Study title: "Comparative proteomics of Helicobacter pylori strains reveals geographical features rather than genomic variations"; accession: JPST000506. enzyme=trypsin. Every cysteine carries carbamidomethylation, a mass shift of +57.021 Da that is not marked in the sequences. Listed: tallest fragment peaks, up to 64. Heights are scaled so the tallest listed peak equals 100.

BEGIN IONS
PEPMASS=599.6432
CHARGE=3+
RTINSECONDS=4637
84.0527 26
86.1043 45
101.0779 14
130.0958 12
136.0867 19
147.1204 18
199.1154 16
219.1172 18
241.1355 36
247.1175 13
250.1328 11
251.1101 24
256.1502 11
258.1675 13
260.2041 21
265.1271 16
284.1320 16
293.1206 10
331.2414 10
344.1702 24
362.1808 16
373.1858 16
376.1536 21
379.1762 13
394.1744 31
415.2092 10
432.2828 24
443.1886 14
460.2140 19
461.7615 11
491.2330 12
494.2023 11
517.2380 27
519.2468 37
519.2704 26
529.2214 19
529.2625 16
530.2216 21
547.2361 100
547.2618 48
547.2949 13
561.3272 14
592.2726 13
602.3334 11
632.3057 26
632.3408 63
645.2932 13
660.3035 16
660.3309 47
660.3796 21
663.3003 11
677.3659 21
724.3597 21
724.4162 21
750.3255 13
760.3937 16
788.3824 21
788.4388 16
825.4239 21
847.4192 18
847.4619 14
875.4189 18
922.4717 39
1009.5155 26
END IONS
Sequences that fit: {"TRDSSIQSPTYETALK": "99%"}
Calculated mass: 1795.8952 Da
Precursor error: +7.0 ppm
Intensity explained: 25%
Bond coverage: 8 of 15
From protein: 2-dehydro-3-deoxyphosphooctonate aldolase (kdsA, Q9ZN55)
Species: Helicobacter pylori
Measured neutral mass: 1795.908 Da
Marked peaks: 432.2828 [y4] | 561.3272 [y5] | 825.4239 [y7] | 922.4717 [y8] | 1009.5155 [y9] | 373.1858 [b3] | 460.2140 [b4] | 660.3309 [b6] | 788.3824 [b7] | 875.4189 [b8] | 443.1886 [b4-NH3] | 530.2216 [b5-NH3] | 265.1271 [b5-H2O^2+] | 760.3937 [a7] | 847.4192 [a8] | 663.3003 [internal-PTYETA]